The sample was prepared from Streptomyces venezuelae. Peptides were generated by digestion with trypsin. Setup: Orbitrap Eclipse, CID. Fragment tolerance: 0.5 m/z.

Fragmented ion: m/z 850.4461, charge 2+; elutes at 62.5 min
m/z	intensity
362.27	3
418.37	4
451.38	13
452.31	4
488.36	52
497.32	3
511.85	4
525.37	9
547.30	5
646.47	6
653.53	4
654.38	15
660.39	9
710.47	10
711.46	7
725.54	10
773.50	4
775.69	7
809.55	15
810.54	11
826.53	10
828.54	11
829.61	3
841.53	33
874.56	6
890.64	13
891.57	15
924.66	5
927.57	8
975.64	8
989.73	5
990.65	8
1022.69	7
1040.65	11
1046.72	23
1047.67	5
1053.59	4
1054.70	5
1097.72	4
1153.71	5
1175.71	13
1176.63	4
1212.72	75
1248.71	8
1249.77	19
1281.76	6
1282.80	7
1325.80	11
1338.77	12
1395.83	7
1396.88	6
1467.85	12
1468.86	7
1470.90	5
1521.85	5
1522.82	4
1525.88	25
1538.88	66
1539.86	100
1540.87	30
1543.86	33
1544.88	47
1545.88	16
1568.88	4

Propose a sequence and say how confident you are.
[+304.2071]-GYEATTLGDIAER (confident)

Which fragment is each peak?
362.27 b1, 488.36 y4, 497.32 a2, 525.37 b2, 654.38 b3, 660.39 y6, 725.54 b4, 773.50 y7, 809.55 b5-NH3, 826.53 b5, 841.53 prec-H2O++, 874.56 y8, 927.57 b6, 975.64 y9, 1022.69 b7-H2O, 1040.65 b7, 1046.72 y10, 1047.67 y10 isotope, 1097.72 b8, 1175.71 y11, 1176.63 y11 isotope, 1212.72 b9, 1325.80 b10, 1338.77 y12, 1396.88 b11, 1525.88 b12

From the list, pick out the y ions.
y4, y6, y7, y8, y9, y10, y11 and y12.

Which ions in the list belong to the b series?
b1, b2, b3, b4, b5, b6, b7, b8, b9, b10, b11 and b12.

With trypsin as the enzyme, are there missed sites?
None present.